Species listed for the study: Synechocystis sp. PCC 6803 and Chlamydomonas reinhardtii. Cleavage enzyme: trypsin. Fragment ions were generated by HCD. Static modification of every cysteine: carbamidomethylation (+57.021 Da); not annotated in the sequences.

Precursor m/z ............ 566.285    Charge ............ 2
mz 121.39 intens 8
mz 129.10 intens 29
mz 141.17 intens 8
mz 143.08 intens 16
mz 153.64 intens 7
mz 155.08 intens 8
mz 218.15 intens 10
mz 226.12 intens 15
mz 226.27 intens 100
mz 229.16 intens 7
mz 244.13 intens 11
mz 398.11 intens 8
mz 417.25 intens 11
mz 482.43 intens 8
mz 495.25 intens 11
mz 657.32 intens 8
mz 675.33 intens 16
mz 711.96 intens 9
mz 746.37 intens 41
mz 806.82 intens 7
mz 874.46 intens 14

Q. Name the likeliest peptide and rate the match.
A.
1) AADKAEEAQAK	99%

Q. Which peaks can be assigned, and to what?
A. 129.10 -> y1-H2O; 143.08 -> b2; 218.15 -> y2; 417.25 -> y4; 495.25 -> y9²⁺; 657.32 -> y6-H2O; 675.33 -> y6; 746.37 -> y7; 874.46 -> y8

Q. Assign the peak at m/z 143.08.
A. That peak, m/z 143.08, is b2: the first 2 residues (AA), charge 1+.

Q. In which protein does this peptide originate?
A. Eukaryotic translation initiation factor 3 subunit A (CHLRE_13g564250v5, A0A2K3CZ51, Chlamydomonas reinhardtii), residues 104 to 114.

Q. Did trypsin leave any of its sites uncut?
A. The peptide has 1, after K4.

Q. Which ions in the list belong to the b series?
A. b2.